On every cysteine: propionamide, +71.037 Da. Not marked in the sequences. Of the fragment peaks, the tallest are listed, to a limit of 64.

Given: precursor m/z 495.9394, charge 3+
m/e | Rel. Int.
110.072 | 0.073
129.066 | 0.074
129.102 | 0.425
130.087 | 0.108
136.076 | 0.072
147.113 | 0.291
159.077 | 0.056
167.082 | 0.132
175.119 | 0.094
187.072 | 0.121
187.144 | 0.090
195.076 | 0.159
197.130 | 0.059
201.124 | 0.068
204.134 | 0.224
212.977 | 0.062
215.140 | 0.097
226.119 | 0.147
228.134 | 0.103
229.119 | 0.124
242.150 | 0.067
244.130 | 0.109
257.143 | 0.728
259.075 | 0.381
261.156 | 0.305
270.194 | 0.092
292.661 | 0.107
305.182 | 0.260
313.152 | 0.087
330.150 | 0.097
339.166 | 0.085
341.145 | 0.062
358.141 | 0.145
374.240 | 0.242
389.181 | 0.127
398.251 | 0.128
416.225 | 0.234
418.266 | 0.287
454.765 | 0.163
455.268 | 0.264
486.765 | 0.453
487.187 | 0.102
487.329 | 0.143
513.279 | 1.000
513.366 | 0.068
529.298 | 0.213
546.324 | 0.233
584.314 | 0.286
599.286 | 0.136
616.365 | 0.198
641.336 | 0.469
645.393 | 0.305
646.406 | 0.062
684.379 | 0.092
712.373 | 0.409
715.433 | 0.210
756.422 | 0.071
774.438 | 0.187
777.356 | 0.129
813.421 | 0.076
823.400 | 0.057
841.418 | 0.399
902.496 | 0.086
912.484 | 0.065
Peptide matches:
  RLQGEGAEVQLTGK 99%
Molecular formula: C62H108N20O22; Calculated monoisotopic mass: 1484.7947 Da; Precursor error: +1.1 ppm; Explained intensity: 43%; Cleavages seen: 12 of 13; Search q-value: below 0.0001; Species: Bos taurus; Residues whose order the peaks leave open: R1-L2
Annotated peaks: 129.10 (y1-H2O), 130.09 (y1-NH3), 147.11 (y1), 201.12 (y4-NH3^2), 204.13 (y2), 270.19 (b2), 292.66 (b5^2), 305.18 (y3), 398.25 (b3), 418.27 (y4), 455.27 (b4), 529.30 (y5-NH3), 546.32 (y5), 584.31 (b5), 641.34 (b6), 645.39 (y6), 684.38 (a7), 712.37 (b7), 756.42 (y7-H2O), 774.44 (y7), 813.42 (a8), 823.40 (b8-H2O), 841.42 (b8), 902.50 (y9)

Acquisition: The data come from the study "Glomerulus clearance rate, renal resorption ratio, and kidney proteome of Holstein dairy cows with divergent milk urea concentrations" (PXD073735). The sample originates from Bos taurus. Experimental condition: strain: German Holstein; material: kidney cortex and medulla; medium: total mixed ration, 15% crude protein. Enzyme: trypsin. Measured on Q Exactive HF.